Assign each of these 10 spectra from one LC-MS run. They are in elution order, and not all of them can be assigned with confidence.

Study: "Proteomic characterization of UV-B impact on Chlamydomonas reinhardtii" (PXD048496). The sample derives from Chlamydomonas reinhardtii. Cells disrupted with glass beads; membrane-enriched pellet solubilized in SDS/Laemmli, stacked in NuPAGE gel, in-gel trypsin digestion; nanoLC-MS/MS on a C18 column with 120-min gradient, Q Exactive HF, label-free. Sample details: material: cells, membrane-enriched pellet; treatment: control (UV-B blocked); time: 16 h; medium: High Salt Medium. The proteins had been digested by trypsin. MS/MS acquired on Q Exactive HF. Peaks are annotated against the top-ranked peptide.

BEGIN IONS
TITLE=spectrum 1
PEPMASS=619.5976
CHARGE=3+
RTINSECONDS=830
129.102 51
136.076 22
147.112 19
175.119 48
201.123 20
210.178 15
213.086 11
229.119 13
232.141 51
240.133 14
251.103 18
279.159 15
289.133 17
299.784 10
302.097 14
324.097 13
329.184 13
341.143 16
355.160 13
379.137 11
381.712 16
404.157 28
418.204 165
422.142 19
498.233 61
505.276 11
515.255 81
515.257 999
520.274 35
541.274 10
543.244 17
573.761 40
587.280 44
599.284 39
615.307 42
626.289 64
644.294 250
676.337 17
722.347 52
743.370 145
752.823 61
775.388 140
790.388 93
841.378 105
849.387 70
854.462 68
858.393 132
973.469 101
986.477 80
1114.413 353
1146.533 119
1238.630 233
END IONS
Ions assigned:
m/z 136.08: imm(Y)
m/z 175.12: y1
m/z 201.12: int VE-CO
m/z 229.12: int VE
m/z 232.14: y2
m/z 289.13: int C[Carbamidomethyl]K
m/z 341.14: int PGEG
m/z 404.16: int C[Carbamidomethyl]KD
m/z 418.20: y4
m/z 498.23: y5-NH3
m/z 515.26: y5
m/z 573.76: y10++
m/z 626.29: y6-H2O
m/z 644.29: y6
m/z 743.37: y7
m/z 841.38: y8-NH3
m/z 858.39: y8
m/z 986.48: y9
m/z 1114.41: b9
m/z 1146.53: y10
Proposed peptide: GDVEM[Oxidation]YC[Carbamidomethyl]KDVEPGEGR
Confidence: very strong, 99%
Bond coverage: 9 of 15; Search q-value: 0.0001; Order not shown by the fragments: G1-Y6, G13-E14

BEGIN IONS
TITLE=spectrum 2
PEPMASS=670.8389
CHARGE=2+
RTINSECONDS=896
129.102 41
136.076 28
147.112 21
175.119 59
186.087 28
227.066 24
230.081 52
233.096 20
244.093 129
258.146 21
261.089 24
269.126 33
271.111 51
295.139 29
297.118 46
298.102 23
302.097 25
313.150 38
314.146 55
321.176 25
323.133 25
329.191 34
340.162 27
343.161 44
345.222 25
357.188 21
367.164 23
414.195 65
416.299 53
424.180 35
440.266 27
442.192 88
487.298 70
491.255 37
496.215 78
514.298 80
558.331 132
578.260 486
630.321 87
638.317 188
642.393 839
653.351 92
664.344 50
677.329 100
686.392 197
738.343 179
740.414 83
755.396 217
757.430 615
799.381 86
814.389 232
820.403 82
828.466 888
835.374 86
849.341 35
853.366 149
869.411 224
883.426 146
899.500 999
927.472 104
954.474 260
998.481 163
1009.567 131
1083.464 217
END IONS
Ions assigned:
m/z 129.10: y1-H2O
m/z 147.11: y1
m/z 227.07: b2-NH3
m/z 244.09: b2
m/z 321.18: y3
m/z 343.16: b3
m/z 414.20: b4
m/z 578.26: y5
m/z 664.34: b6
m/z 677.33: y6
m/z 814.39: y7
m/z 927.47: y8
Proposed peptide: DQVAIHVPC[Carbamidomethyl]SSK
Confidence: strong, 90%
Bond coverage: 8 of 11; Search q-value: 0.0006; Order not shown by the fragments: D1-Q2, P8-C9

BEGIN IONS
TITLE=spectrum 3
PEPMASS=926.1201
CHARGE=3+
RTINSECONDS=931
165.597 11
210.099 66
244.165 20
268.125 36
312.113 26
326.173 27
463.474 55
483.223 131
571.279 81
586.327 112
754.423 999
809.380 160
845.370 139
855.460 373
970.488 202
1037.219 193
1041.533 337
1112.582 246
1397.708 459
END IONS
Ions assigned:
m/z 483.22: b6-NH3
m/z 571.28: b7
m/z 586.33: y6
m/z 754.42: y8
m/z 855.46: y9
m/z 970.49: y10
m/z 1041.53: y11
m/z 1112.58: y12
m/z 1397.71: y15
Proposed peptide: SVGGAQAPGAGAEPTQPSTAADTPAPTAAAR
Confidence: strong, 90%
Bond coverage: 8 of 30; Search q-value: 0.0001; Order not shown by the fragments: S1-A7, P8-Q16, P17-T19, P24-A25, P26-R31

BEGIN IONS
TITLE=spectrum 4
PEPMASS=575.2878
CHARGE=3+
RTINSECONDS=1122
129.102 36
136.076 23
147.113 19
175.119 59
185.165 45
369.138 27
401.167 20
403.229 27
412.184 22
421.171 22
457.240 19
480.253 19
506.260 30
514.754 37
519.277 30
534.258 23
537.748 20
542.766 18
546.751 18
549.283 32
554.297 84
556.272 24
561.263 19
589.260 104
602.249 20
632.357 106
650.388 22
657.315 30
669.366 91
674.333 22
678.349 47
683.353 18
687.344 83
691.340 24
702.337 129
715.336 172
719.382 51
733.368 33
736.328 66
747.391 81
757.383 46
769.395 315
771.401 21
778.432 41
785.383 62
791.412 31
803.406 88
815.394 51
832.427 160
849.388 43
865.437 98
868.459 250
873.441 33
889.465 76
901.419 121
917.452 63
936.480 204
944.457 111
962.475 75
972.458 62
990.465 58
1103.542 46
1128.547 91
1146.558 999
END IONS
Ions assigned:
m/z 129.10: y1-H2O
m/z 147.11: y1
m/z 519.28: y5
m/z 537.75: b9-H2O++
m/z 546.75: b9++
m/z 561.26: a5
m/z 589.26: b5
m/z 632.36: y6
m/z 702.34: b6
m/z 747.39: y7
m/z 785.38: b7-CH4SO
m/z 849.39: b7
Proposed peptide: SSREELM[Oxidation]KDIGDLSK
Confidence: strong, 90%
Bond coverage: 7 of 14; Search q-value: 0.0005; Order not shown by the fragments: S1-E5, G11-S14

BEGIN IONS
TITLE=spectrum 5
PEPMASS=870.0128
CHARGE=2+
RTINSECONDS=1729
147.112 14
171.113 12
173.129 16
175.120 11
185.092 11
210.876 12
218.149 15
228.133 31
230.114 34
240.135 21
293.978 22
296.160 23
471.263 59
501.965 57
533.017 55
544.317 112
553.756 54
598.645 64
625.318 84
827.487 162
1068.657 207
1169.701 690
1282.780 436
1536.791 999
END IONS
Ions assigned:
m/z 147.11: y1
m/z 218.15: y2
m/z 228.13: b2
m/z 230.11: int QT
m/z 1068.66: y10
m/z 1169.70: y11
m/z 1282.78: y12
Proposed peptide: VQTQLTQLTAARPLAK
Confidence: strong, 90%
Bond coverage: 6 of 15; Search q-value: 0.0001; Order not shown by the fragments: V1-Q2, T3-Q4, Q7-L14

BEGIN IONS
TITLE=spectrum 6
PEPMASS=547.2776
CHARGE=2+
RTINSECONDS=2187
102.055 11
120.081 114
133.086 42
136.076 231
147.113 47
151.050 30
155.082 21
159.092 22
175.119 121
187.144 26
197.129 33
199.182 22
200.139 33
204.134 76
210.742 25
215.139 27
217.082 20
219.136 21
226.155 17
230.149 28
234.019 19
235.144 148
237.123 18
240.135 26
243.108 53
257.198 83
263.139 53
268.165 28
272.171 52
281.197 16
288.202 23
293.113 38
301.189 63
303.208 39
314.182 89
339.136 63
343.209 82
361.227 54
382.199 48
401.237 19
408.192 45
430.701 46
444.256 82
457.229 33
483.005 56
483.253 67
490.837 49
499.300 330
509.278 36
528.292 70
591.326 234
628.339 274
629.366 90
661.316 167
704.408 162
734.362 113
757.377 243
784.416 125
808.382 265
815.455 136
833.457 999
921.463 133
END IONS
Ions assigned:
m/z 102.06: imm(E)
m/z 120.08: imm(F)
m/z 155.08: b2-H2O
m/z 175.12: y1
m/z 268.17: b3-H2O
m/z 288.20: y2
m/z 661.32: y5
m/z 808.38: y6
m/z 921.46: y7
Proposed peptide: ATLFDEEIR
Confidence: very strong, 98%
Bond coverage: 5 of 8; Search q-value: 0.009; Order not shown by the fragments: A1-T2, D5-E7

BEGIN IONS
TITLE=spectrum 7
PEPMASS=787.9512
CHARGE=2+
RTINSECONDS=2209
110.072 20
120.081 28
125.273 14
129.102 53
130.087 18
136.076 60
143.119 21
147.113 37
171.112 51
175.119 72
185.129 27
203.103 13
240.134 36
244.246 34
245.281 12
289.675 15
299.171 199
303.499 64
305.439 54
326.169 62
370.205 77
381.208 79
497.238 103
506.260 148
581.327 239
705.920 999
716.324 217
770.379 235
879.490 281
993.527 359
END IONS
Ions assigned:
m/z 129.10: y1-H2O
m/z 130.09: y1-NH3
m/z 136.08: imm(Y)
m/z 143.12: a2
m/z 147.11: y1
m/z 171.11: b2
m/z 299.17: b3
m/z 370.21: int AQVA
m/z 381.21: b4-NH3
m/z 581.33: y5
m/z 879.49: y9
m/z 993.53: y10
Proposed peptide: VAQVALNGAAVTYAVK
Confidence: strong, 90%
Bond coverage: 6 of 15; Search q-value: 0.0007; Order not shown by the fragments: V1-A2, V4-L6, G8-V11, T12-V15

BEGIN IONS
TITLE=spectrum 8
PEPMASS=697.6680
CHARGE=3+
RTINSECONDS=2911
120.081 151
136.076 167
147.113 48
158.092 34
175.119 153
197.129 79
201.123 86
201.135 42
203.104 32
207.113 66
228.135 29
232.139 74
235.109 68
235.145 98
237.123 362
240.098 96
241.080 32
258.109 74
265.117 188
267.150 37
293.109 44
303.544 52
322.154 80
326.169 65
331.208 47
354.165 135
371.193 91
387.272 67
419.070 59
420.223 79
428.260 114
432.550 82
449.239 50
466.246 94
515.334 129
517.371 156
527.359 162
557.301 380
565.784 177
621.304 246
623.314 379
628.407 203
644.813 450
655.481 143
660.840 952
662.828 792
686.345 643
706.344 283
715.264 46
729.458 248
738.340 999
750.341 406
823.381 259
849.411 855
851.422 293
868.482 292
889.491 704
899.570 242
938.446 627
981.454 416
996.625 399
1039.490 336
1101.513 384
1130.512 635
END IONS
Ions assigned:
m/z 120.08: imm(F)
m/z 136.08: imm(Y)
m/z 158.09: y1-NH3
m/z 175.12: y1
m/z 207.11: a2
m/z 232.14: y2
m/z 235.11: b2
m/z 331.21: y3
m/z 623.31: y5
m/z 738.34: y6
m/z 851.42: y7
m/z 938.45: y8
m/z 1039.49: y9
Proposed peptide: FSSSKAEDSLTSLDEYVGR
Confidence: very strong, 99%
Bond coverage: 9 of 18; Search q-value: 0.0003; Order not shown by the fragments: F1-S2, S3-L10, E15-Y16

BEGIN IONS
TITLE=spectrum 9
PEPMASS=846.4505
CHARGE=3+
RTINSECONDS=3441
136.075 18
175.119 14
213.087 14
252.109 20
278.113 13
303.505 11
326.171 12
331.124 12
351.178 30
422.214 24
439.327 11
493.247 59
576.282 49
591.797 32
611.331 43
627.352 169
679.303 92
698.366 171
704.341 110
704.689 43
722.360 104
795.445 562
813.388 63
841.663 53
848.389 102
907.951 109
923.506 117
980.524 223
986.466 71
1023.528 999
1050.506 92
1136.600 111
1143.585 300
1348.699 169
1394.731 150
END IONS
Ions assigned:
m/z 136.08: imm(Y)
m/z 175.12: y1
m/z 278.11: int YGG
m/z 591.80: b10++
m/z 627.35: y5
m/z 795.45: y7
m/z 923.51: y9
m/z 980.52: y10
m/z 986.47: b8
m/z 1136.60: y21-NH3++
m/z 1143.59: y11
m/z 1394.73: b12
Proposed peptide: FTYM[Oxidation]TGLRPVVIYGGAPAPNQLR
Confidence: strong, 90%
Bond coverage: 8 of 22; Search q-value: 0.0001; Order not shown by the fragments: F1-R8, P9-V10, V11-I12, G15-A16, P17-A18, P19-L22

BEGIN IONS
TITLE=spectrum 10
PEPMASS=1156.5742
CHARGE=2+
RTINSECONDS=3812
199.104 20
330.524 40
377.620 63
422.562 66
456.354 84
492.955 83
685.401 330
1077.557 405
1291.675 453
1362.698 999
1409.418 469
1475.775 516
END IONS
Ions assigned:
m/z 685.40: y7
m/z 1077.56: y10
m/z 1291.68: y12
m/z 1362.70: y13
m/z 1475.78: y14
Proposed peptide: VATEYSDALADVYTQPAATLGR
Confidence: weak, 60%